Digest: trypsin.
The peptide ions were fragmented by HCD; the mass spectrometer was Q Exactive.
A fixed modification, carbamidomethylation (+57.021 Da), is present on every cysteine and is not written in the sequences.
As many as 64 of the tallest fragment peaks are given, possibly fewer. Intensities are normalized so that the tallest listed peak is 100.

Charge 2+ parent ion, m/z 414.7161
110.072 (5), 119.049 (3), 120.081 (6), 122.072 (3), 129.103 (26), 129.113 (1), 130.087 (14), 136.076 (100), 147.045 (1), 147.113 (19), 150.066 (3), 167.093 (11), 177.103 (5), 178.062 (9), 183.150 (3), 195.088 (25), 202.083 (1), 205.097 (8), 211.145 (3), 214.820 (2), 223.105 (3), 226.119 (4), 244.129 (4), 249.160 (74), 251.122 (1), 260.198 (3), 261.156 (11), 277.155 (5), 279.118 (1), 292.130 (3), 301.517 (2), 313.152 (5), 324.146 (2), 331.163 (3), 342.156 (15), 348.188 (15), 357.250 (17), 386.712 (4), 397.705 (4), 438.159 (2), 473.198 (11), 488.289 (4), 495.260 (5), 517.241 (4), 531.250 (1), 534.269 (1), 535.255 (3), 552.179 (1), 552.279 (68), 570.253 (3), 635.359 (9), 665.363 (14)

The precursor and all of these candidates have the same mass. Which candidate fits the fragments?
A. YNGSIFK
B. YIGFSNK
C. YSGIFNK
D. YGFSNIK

YIGFSNK, choice B. The counts of b and y ions that match are 3 for A, 7 for B, 3 for C and 3 for D.

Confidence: firm
Ion assignments:
  120.08 F immonium
  129.10 y1-H2O+
  130.09 y1-NH3+
  136.08 Y immonium
  147.11 y1+
  177.10 internal GF-CO
  202.08 internal SN
  205.10 internal GF
  244.13 y2-NH3+
  249.16 a2+
  261.16 y2+
  277.16 b2+
  292.13 internal GFS
  331.16 y3-NH3+
  348.19 y3+
  495.26 y4+
  534.27 y5-H2O+
  535.26 y5-NH3+
  552.28 y5+
  665.36 y6+